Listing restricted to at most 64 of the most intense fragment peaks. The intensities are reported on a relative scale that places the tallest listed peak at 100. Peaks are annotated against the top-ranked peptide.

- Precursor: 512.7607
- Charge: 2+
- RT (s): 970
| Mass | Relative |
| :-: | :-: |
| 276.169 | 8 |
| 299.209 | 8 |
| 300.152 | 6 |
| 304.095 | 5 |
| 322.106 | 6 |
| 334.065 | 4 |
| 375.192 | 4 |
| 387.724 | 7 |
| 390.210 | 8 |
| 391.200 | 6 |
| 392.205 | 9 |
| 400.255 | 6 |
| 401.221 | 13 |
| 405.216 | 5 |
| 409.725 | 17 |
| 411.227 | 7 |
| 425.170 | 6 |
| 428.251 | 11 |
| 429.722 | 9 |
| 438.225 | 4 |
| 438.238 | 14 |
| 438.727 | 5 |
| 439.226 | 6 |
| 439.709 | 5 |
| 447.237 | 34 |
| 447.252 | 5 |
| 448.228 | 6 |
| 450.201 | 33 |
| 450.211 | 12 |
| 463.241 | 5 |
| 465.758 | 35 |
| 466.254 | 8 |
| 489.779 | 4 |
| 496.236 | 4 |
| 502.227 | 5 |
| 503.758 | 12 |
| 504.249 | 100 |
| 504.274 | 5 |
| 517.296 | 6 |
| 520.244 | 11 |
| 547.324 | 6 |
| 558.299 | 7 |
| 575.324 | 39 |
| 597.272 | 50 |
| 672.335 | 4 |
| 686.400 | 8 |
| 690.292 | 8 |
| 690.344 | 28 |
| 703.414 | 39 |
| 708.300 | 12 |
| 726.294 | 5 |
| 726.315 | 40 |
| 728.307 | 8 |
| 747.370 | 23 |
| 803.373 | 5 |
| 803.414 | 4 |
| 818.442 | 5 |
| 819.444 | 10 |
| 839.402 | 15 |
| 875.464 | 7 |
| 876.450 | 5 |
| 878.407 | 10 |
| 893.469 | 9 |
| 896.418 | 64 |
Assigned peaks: 322.11 y(3), 450.20 y(4), 597.27 y(5), 726.32 y(6), 839.40 y(7), 896.42 y(8), 299.21 b(3), 428.25 b(4), 575.32 b(5), 703.41 b(6), 818.44 b(7), 409.73 b(7)^2+, 875.46 b(8), 438.24 b(8)^2+, 304.10 y(3)-18, 708.30 y(6)-18, 878.41 y(8)-18, 439.71 y(8)-18^2+, 411.23 b(4)-17, 558.30 b(5)-17, 429.72 b(8)-17^2+, 400.26 a(4), 547.32 a(5), 503.76 precursor-18^2+, 504.25 precursor-17^2+, 276.17 internal FK, 391.20 internal FKD, 405.22 internal EFK, 520.24 internal EFKD
Candidate peptides:
- KGLEFKDGM - 0.99
Theoretical neutral mass: 1023.5059 Da | Matched intensity: 63% | Cleavages seen: 8 of 8 | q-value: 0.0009 | Source protein: Excitatory amino acid transporter 2 (Slc1a2, P43006) | Location: 231-239 | Species: Mus musculus | Neutral mass: 1023.507 Da

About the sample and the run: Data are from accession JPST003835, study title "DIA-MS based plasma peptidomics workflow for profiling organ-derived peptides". Sampled organism(s): Mus musculus. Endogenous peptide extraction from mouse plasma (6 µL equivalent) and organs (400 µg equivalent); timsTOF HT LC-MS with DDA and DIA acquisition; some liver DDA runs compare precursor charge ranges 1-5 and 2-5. Recorded for this sample: material: plasma; extract: endogenous peptide extract. The peptides were analyzed without enzymatic digestion. The mass spectrometer was timsTOF HT.